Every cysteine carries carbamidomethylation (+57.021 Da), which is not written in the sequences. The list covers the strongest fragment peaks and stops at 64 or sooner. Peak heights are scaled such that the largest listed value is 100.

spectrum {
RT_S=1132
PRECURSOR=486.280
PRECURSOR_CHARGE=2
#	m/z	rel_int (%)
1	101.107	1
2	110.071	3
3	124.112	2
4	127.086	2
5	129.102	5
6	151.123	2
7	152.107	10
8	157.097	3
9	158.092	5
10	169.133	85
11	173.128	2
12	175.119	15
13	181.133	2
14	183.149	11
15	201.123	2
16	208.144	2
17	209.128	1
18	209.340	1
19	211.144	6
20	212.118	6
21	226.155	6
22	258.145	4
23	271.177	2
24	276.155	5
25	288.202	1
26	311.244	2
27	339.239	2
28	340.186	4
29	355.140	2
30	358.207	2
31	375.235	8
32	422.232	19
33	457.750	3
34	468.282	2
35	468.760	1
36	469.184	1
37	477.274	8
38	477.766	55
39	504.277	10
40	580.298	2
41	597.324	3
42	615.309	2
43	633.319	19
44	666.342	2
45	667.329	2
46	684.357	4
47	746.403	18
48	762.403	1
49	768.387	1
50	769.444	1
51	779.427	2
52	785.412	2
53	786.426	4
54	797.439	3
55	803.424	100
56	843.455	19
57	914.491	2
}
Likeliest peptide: PKLEDTIR
Confidence: 55%
Not ruled out: KPLEDTIR (40%)
Two adjacent residues could be the other way round.
Neutral mass: 970.545 Da
Labelled peaks for the leading candidate:
ion	m/z
imm. K	101.11
y1-NH3	158.09
y1	175.12
b2-H2O	208.14
b2-NH3	209.13
b2	226.16
y2-NH3	271.18
y2	288.20
a3	311.24
b3	339.24
b4	468.28
precursor-H2O^2	477.27
precursor-NH3^2	477.77
y4	504.28
y5-H2O	615.31
y5	633.32
b6-H2O	666.34
b6-NH3	667.33
b6	684.36
y6	746.40
a7	769.44
b7-H2O	779.43
b7	797.44

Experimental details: Source species: Homo sapiens. The sample: material: right atrium biopsy; clinical group: mitral valve regurgitation; fraction: 6. Proteins were subjected to digestion with trypsin. MS/MS on Q Exactive, fragmentation by HCD.